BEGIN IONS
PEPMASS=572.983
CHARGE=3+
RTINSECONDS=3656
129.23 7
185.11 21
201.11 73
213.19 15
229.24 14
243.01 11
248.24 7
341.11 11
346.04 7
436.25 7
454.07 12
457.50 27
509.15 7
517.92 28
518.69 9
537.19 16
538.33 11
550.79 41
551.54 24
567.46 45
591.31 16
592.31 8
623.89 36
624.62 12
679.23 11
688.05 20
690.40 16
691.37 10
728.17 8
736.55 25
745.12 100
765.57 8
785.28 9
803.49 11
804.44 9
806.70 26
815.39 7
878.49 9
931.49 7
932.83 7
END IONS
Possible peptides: {"DLNQLVRPSTIMTTK": 0.99}
Calculated mass: 1715.9240 Da | Matched intensity: 39% | Bonds covered: 6 of 14 | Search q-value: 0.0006 | Source protein: Formaldehyde activating enzyme homolog (fae, A0A2N9AUZ8) | Protein positions: 61-75 | Taxon: Methylorubrum extorquens
Fragment matches: 129.23 [y1-18], 201.11 [a2], 229.24 [b2], 248.24 [y2], 517.92 [y9^2], 623.89 [y11^2], 688.05 [y12^2], 745.12 [y13^2], 878.49 [y8]

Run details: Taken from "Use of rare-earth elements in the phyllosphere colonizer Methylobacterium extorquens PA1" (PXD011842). In terms of species, the sample is from Methylorubrum extorquens PA1. Conditions of this sample: strain: PA1; material: bacterial cells. The protease here was trypsin. Measured on Orbitrap Fusion (HCD). Fragment masses are of low resolution, good to about 0.5 m/z.